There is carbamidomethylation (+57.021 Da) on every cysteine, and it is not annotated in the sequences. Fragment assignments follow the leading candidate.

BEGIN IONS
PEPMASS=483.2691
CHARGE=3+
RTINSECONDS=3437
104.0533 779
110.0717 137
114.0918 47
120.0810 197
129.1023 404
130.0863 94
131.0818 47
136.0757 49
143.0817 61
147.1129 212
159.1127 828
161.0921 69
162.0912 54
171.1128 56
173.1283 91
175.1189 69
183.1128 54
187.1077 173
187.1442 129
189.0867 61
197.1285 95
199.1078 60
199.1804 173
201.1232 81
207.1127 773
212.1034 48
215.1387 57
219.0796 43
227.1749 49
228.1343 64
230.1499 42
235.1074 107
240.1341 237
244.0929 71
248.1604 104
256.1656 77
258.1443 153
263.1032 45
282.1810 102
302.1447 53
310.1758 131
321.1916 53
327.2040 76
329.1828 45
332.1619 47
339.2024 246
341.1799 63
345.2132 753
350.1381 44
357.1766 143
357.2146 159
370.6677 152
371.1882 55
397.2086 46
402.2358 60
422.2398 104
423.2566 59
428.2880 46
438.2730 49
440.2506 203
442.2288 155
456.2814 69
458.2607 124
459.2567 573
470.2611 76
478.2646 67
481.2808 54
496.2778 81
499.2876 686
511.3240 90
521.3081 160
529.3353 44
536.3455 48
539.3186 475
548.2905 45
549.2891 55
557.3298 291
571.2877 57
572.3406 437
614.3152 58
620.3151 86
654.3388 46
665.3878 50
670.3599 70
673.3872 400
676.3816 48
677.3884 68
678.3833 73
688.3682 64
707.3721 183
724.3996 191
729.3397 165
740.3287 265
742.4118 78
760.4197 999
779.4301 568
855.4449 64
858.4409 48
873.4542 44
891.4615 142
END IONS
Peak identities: {"M immonium": 104.0533, "y1-H2O+": 129.1023, "y1-NH3+": 130.0863, "y1+": 147.1129, "internal ST-CO": 161.0921, "internal PT-CO": 171.1128, "internal VT-CO": 173.1283, "internal VT-H2O": 183.1128, "internal TI-CO": 187.1442, "internal ST": 189.0867, "internal TI-H2O": 197.1285, "internal PT": 199.1078, "internal VT": 201.1232, "internal NP": 212.1034, "internal TI": 215.1387, "internal MS": 219.0796, "internal IN": 228.1343, "a2+": 230.1499, "b2-H2O+": 240.1341, "y2+": 248.1604, "b2+": 258.1443, "y3-H2O+": 327.2040, "internal TIN": 329.1828, "internal TVM": 332.1619, "b3-H2O+": 339.2024, "y3+": 345.2132, "b3+": 357.2146, "internal KVTV": 428.2880, "b4-H2O+": 440.2506, "y4-NH3+": 442.2288, "b4+": 458.2607, "y4+": 459.2567, "a5+": 529.3353, "b5-H2O+": 539.3186, "b5+": 557.3298, "y5+": 572.3406, "b6-H2O+": 670.3599, "y6+": 673.3872, "b6+": 688.3682, "parent++": 724.3996, "y7-H2O+": 742.4118, "y7+": 760.4197, "b8-H2O+": 858.4409, "y8-H2O+": 873.4542, "y8+": 891.4615}
Peptide call: EKVTVMSTINPTK
How sure: high
Alternatives: none in contention
Mods: none
Precursor error: +7.1 ppm
Bonds covered: 11 of 12
From protein: Serine/threonine-protein kinase PRP4 homolog (PRP4K, Q13523)
Organism: Homo sapiens

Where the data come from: This sample is of Homo sapiens origin. Conditions of this sample: strain: HEK293T; material: cells. Digest: trypsin. Fragmented by HCD.